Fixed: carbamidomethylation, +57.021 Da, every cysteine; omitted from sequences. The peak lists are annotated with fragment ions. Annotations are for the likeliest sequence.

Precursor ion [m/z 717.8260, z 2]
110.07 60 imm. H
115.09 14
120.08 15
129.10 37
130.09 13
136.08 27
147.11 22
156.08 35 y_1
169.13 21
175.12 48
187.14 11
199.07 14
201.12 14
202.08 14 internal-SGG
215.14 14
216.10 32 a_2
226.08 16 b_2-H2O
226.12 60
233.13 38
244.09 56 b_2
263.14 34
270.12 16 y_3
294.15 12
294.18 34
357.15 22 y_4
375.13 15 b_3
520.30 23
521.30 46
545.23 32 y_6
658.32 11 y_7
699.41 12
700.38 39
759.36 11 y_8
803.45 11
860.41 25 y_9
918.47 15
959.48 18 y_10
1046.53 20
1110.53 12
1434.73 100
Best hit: NEMTVTTISTSGGH
Conf.: 90%
PTMs: none | Chemical formula: C57H95N17O24S | Theoretical neutral mass: 1433.6457 Da | Explained intensity: 34% | Bond coverage: 10 of 13 | Neutral mass: 1433.637 Da | Termini: one end was not made by the enzyme | Order taken from the database: N1-E2, S9-T10

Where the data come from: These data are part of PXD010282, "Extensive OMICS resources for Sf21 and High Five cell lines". The study's record names Spodoptera frugiperda and Trichoplusia ni. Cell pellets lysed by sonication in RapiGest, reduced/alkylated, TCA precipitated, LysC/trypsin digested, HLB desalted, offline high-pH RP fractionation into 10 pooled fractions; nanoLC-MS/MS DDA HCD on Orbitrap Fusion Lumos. Recorded for this sample: strain: Sf21; material: cells; extract: tryptic peptides, high pH reversed-phase prefractionated; method: MaxQuant Andromeda peak list, HCD FTMS. Cleavage enzyme: trypsin. Multiply charged fragments may be listed at their singly charged m/z, since the data were charge-deconvoluted.